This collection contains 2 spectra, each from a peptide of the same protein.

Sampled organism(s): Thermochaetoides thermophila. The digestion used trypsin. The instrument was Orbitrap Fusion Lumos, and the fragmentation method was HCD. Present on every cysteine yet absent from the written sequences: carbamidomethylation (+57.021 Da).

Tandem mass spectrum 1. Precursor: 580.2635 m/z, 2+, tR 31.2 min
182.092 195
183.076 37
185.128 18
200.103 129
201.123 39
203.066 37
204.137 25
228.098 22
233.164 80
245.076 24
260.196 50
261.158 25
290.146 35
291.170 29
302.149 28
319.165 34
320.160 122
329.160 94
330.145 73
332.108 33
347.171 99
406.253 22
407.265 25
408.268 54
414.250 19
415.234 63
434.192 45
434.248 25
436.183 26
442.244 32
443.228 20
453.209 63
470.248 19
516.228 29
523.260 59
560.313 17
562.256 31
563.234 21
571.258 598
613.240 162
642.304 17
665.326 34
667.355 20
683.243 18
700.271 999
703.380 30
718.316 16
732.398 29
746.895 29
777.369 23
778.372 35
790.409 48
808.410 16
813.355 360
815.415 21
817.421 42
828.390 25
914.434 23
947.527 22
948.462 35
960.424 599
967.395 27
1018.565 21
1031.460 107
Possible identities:
1. QAFISCYDR, confident
Annotation: y5 700.271 | y7 960.424 | parent-H2O++ 571.258 | y6 813.355 | b2-H2O 182.092 | y4 613.240 | b2 200.103 | y8 1031.460 | b3 347.171 | b3-H2O 329.160 | int. FI-CO 233.164 | b3-NH3 330.145 | y3 453.209 | int. IS 201.123 | b2-NH3 183.076 | y2 290.146 | b4-H2O 442.244 | b8-H2O 967.395 | y3-NH3 436.183 | int. FI 261.158 | b4-NH3 443.228 | y5-NH3 683.243
Probably mixed in: ASSSASDLASKATQGLSR (3+), giving y5 560.313 | y7 732.398 | y9 947.527 | y10 1018.565

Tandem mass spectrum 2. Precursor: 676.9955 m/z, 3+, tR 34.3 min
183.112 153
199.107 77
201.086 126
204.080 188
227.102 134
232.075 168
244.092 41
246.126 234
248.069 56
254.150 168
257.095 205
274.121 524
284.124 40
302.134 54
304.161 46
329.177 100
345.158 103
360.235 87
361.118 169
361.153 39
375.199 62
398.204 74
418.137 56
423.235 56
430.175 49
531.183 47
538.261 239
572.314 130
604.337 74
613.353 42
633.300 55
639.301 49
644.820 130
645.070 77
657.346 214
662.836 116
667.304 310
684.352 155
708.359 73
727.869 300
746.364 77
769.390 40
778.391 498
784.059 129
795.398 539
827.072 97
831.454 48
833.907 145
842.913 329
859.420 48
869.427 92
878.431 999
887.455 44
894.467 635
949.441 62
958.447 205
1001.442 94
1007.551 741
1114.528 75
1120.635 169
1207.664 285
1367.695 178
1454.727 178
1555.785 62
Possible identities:
1. LCAETSCSIIVKEYAER, confident
Annotation: y15++ 878.431 | y8 1007.551 | y7 894.467 | y6 795.398 | b2 274.121 | y13++ 778.391 | y14++ 842.913 | y5 667.304 | y12++ 727.869 | y10 1207.664 | y4 538.261 | a2 246.126 | y16++ 958.447 | int. CA-CO 204.080 | y11 1367.695 | y12 1454.727 | int. CAE 361.118 | y9 1120.635 | int. CA 232.075 | y11++ 684.352 | y14-H2O++ 833.907 | int. AE 201.086 | b3 345.158 | y15-H2O++ 869.427 | b13++ 746.364 | y6++ 398.204 | y10++ 604.337 | y16-H2O++ 949.441 | y13 1555.785 | y3 375.199 | int. SC 248.069 | int. AET 302.134 | y16+++ 639.301 | y2 304.161 | int. AET-H2O 284.124 | y13-H2O++ 769.390 | int. CSI 361.153

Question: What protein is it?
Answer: Endonuclease (CTHT_0069470, G0SHB9, Chaetomium thermophilum).

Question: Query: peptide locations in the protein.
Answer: QAFISCYDR (109-117), LCAETSCSIIVKEYAER (326-342).

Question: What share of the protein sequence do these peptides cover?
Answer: covered=26; length=350 residues; coverage=7%